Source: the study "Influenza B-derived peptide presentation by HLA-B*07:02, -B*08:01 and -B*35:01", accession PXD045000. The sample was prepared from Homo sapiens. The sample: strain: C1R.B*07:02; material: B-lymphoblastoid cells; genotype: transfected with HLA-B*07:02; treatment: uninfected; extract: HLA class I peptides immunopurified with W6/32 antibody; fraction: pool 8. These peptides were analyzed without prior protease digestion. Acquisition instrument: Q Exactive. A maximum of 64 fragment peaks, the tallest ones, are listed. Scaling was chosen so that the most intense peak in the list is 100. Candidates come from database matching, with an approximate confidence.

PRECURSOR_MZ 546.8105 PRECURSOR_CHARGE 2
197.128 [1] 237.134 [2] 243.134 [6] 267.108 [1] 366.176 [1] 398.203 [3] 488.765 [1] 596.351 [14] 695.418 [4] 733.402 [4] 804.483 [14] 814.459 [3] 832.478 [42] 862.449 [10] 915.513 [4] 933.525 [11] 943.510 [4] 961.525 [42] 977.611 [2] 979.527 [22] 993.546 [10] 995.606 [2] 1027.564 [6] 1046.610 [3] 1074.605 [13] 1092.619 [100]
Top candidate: VPRKDVHEI (secure)
Modifications: none; Molecular formula: C48H81N15O14; Calculated mass: 1091.6087 Da; Error: -2.1 ppm; Share of listed intensity explained: 78%; Bonds covered: 6 of 8; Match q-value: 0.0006; Protein match: AT-rich interactive domain-containing protein 4B (ARID4B, Q4LE39); Species: Homo sapiens; Measured neutral mass: 1091.606 Da; Residues the ladder does not order: R3-D5
Ion assignments: 1092.619 p+ | 832.478 b7+ | 961.525 b8+ | 596.351 b5+ | 804.483 a7+ | 933.525 a8+ | 993.546 y8+ | 243.134 y2-H2O+ | 695.418 b6+ | 943.510 b8-H2O+ | 398.203 y3+ | 197.128 b2+ | 366.176 internal VHE | 488.765 y8-NH3++